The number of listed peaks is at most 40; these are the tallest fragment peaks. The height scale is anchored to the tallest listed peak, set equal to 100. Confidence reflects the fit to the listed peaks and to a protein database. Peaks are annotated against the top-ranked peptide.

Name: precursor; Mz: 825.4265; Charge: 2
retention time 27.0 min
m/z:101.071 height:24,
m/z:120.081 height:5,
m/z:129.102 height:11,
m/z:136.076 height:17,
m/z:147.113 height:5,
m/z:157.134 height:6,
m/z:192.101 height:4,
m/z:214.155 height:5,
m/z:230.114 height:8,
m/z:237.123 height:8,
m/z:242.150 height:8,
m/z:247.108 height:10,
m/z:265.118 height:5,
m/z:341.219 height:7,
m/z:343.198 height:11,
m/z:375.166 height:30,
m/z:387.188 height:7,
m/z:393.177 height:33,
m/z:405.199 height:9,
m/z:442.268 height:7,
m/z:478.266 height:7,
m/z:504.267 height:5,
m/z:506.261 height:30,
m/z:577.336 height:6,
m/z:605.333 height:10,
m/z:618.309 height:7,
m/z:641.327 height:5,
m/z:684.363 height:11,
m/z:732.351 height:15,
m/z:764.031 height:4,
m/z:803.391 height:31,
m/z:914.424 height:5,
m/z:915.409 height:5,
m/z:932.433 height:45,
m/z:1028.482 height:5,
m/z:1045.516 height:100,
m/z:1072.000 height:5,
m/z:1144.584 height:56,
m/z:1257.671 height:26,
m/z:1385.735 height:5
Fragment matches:
imm(Q): 101.071
y1-H2O: 129.102
imm(Y): 136.076
y1: 147.113
int QL-CO: 214.155
int TQ: 230.114
a2: 237.123
int QL: 242.150
b2-H2O: 247.108
b2: 265.118
int QLV: 341.219
int TQL: 343.198
b3-H2O: 375.166
y3-H2O: 387.188
b3: 393.177
y3: 405.199
int TQLV: 442.268
a4: 478.266
y4: 504.267
b4: 506.261
a5: 577.336
b5: 605.333
y5: 618.309
y12-H2O²⁺: 684.363
y6: 732.351
y7: 803.391
y8-H2O: 914.424
y8-NH3: 915.409
y8: 932.433
y9-NH3: 1028.482
y9: 1045.516
y10: 1144.584
y11: 1257.671
y12: 1385.735
Suggested sequence: YTQLVLEANNVEEK - very strong
PTMs: none
Chemical formula: C72H116N18O26
Precursor mass error: +4.6 ppm
Intensity explained: 95%
Backbone bonds with an ion: 11 of 13
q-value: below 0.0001
From protein: DNA topoisomerase 1 (topA, F0RCB6)
Species: Cellulophaga lytica
Neutral mass: 1648.838 Da

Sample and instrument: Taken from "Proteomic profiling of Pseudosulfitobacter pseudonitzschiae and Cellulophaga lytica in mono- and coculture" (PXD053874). The study covers Cellulophaga lytica and Pseudosulfitobacter pseudonitzschiae. Sample conditions: material: cells from agar colonies; medium: RMAR agar (1.2% agar). The peptides come from proteins digested with trypsin. Instrument = Orbitrap Exploris 480; fragmentation = HCD.